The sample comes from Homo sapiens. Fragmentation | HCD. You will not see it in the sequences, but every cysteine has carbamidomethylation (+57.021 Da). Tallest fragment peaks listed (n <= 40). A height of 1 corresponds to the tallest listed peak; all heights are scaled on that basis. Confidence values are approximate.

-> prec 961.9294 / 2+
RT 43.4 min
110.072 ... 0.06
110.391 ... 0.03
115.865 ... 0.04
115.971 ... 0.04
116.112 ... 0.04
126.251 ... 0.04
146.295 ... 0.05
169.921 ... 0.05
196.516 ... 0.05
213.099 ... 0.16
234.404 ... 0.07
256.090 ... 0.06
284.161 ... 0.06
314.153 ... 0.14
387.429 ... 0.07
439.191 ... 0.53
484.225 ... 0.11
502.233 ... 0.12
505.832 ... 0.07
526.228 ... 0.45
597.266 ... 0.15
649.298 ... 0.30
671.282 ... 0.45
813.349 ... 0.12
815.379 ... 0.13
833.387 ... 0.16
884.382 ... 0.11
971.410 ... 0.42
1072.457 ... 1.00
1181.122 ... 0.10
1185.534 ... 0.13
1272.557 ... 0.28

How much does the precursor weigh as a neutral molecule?
A neutral mass of 1921.844 Da follows from (m/z − 1.00728) × 2.

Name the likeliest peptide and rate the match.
{"MSLSMTSITSASEASPEHG": "99%"}

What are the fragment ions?
y2 213.099, y4 439.191, y5 526.228, y6 597.266, y8 813.349, y9 884.382, y10 971.410, y11 1072.457, y12 1185.534, y13 1272.557, b3-H2O 314.153, b8-H2O 833.387, Imm-H 110.072

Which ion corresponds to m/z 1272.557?
The peak at m/z 1272.557 is assigned to y13, which represents the last 13 residues (SITSASEASPEHG), charge 1+.